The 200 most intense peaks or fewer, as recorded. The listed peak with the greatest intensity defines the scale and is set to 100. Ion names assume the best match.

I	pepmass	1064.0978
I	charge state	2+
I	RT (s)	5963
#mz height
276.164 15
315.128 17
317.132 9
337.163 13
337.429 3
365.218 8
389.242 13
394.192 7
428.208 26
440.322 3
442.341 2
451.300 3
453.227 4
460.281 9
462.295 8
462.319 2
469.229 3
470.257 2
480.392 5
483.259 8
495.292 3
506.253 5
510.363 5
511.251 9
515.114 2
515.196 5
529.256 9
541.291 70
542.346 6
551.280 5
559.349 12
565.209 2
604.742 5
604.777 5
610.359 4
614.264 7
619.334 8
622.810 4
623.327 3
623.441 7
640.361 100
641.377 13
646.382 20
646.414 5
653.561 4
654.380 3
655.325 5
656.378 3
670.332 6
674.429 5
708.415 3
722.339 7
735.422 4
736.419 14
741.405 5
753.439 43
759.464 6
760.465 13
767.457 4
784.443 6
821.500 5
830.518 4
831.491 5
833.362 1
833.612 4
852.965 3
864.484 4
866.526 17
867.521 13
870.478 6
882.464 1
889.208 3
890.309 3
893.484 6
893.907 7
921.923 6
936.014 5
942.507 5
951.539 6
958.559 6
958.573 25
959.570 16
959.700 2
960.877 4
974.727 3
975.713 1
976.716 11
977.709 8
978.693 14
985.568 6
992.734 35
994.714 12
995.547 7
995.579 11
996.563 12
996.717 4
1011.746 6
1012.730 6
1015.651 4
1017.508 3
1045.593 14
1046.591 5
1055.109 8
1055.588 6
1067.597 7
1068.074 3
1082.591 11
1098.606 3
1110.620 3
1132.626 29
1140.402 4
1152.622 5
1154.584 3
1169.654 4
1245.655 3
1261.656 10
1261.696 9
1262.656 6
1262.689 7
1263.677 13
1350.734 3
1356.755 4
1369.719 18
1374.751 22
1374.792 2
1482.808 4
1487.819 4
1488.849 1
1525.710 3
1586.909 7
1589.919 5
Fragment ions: [(276.16, "y2"), (389.24, "y3"), (460.28, "y4"), (559.35, "y5"), (646.38, "y6"), (759.46, "y7"), (830.52, "y8"), (958.57, "y9"), (1045.59, "y10"), (1132.63, "y11"), (1261.66, "y12"), (1374.75, "y13"), (1487.82, "y14"), (1586.91, "y15"), (315.13, "b3"), (428.21, "b4"), (541.29, "b5"), (640.36, "b6"), (753.44, "b7"), (866.53, "b8"), (995.58, "b9"), (1082.59, "b10"), (1169.65, "b11"), (622.81, "y12-NH3(2+)"), (1356.76, "y13-H2O"), (735.42, "y14-H2O(2+)"), (623.33, "b6-NH3"), (736.42, "b7-NH3"), (1152.62, "b11-NH3"), (1350.73, "b13-H2O"), (1055.11, "prec-H2O(2+)"), (1055.59, "prec-NH3(2+)"), (470.26, "int DQLL"), (959.57, "y9 isotope"), (1046.59, "y10 isotope"), (1262.66, "y12 isotope")]
Candidate: ADQLLVLLESSQALSVALTR (prob. 99%)
Formula: C93H163N25O31 | Monoisotopic mass: 2126.1947 Da | Share of listed intensity explained: 50% | From protein: Zinc transporter ZIP4 (SLC39A4, Q1KZG0) | Protein positions: 126-145 | Species: Bos taurus | Precursor neutral mass: 2126.181 Da | Order taken from the database: A1-Q3, T19-R20

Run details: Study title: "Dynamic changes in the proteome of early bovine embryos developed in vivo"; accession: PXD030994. The biological material was derived from Bos taurus. The study follows proteome changes across preimplantation development of bovine embryos produced in vivo in superovulated, inseminated donor cows. Pools of embryos at successive stages (8-12 cell, morula, compact morula, blastocyst in these runs) were compared by label-free spectral counting, with pairwise comparisons between consecutive stages. Conditions of this sample: strain: Holstein (donor dams); material: pooled embryos; setting: developed in vivo; time: blastocyst. Proteolysis: trypsin. Measurements were performed with timsTOF Pro as the instrument.